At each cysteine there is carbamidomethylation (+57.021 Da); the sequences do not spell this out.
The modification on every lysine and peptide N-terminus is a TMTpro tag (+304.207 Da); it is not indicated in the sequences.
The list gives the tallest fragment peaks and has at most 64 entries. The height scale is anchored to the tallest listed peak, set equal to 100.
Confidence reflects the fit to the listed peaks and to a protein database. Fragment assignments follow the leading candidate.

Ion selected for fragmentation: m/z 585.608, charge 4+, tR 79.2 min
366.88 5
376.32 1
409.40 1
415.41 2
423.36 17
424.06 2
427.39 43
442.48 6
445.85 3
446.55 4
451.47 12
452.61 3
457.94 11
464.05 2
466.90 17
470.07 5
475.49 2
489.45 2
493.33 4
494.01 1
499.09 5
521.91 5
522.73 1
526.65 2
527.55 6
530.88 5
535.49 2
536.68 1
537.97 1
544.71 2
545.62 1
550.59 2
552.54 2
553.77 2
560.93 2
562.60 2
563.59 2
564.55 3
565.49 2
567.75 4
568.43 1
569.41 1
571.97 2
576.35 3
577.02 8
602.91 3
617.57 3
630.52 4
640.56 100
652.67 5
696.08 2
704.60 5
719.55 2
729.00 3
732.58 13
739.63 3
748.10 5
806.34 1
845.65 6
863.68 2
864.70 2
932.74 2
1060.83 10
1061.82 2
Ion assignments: 451.47 [y1 +K] | 640.56 [y6++] | 427.39 [y6+++] | 748.10 [y8++ +SQ] | 617.57 [b3 +ALQ] | 732.58 [b4 +D] | 845.65 [b5 +L] | 423.36 [b5++] | 932.74 [b6 +S] | 466.90 [b6++] | 1060.83 [b7 +Q] | 729.00 [b11++] | 457.94 [b6-H2O++] | 452.61 [y1 isotope] | 1061.82 [b7 isotope]
ID: ALQDLSQPEGLKK (confidence 0.99)
Molecular formula: C86[13C]21H182N20[15N]6O30
Backbone bonds with an ion: 7 of 12
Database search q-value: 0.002
Protein: Methionine synthase (MTR, Q99707)
Protein positions: 4-16
Neutral mass: 2338.403 Da

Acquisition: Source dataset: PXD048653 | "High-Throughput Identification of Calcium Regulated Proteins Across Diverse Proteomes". The origin of the sample is Homo sapiens. HEK293T lysate mixed with EGTA, CaCl2, MgCl2 or both, heated 42-62 °C, soluble fraction collected; reduced, alkylated, SP3 cleanup, LysC/trypsin digestion, TMTpro labelling, fractionation; Orbitrap Eclipse LC-MS/MS. Recorded for this sample: strain: HEK293T; material: cell lysate, soluble fraction after heating; treatment: thermal gradient 42-62 °C (PISA). The proteins underwent trypsin digestion. The spectra come from Orbitrap Eclipse, and fragmentation was by CID. The fragment scans are low resolution (about ±0.5 m/z).